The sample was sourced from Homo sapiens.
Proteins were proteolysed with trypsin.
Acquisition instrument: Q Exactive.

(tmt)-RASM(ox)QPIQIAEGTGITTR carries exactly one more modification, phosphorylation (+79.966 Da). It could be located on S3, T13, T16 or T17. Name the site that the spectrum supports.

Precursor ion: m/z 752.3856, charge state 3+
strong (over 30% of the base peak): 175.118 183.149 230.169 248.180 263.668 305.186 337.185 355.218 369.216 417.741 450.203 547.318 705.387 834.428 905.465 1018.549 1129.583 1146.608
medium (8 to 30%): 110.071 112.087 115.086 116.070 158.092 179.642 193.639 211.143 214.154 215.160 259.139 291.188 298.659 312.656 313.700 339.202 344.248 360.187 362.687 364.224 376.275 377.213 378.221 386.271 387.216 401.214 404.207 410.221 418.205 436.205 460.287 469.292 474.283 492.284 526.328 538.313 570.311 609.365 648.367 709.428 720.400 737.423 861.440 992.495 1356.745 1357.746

S3 carries the modification: (tmt)-RAS(ph)M(ox)QPIQIAEGTGITTR. Localization to S3 is in line with y7 at 705.387, y9 at 905.465 and y10 at 1018.549; localization to T13 is not. The site that agrees with y7 at 705.387, y9 at 905.465 and y10 at 1018.549 is S3 and not T16. The signal assigned to y7 at 705.387, y9 at 905.465 and y10 at 1018.549 is compatible with S3 and not with T17.

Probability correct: 99%
Matched peaks: 112.087 imm R-NH3 | 158.092 y1-NH3 | 175.118 y1 | 183.149 internal PI-CO | 193.639 b1++ | 211.143 internal PI | 230.169 cleaved tag | 259.139 y2-NH3 | 263.668 b3-H3PO4++ | 312.656 b3++ | 337.185 b4-H3PO4++ | 339.202 internal QPI | 360.187 y3-NH3 | 377.213 y3 | 386.271 b1 | 401.214 b5-H3PO4++ | 450.203 b5++ | 526.328 b3-H3PO4 | 547.318 y5 | 570.311 b8-H3PO4++ | 648.367 y6 | 705.387 y7 | 834.428 y8 | 905.465 y9 | 1018.549 y10 | 1129.583 y11-NH3 | 1146.608 y11 | 1356.745 y13 | 1357.746 y13 isotope